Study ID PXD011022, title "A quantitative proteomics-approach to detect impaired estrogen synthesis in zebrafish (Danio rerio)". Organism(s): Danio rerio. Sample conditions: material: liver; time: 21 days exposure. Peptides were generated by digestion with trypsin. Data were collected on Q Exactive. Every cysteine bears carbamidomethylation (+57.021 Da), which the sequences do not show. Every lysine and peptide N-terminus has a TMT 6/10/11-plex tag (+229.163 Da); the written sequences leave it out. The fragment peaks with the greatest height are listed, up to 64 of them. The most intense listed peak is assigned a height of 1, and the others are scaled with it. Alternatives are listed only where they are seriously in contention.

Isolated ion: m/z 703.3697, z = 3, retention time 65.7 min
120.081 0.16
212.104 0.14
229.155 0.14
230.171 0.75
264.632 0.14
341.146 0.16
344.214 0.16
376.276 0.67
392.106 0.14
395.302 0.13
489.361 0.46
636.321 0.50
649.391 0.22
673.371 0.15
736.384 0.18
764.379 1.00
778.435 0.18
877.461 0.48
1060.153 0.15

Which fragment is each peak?
internal PN = 212.104, cleaved tag = 230.171, internal PNE = 341.146, b1 = 344.214, y1 = 376.276, y2 = 489.361, b3 = 636.321, y3 = 649.391, a4 = 736.384, b4 = 764.379, y4 = 778.435, b5 = 877.461

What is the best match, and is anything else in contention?
NYEQLPNELECLK
Confidence: 99%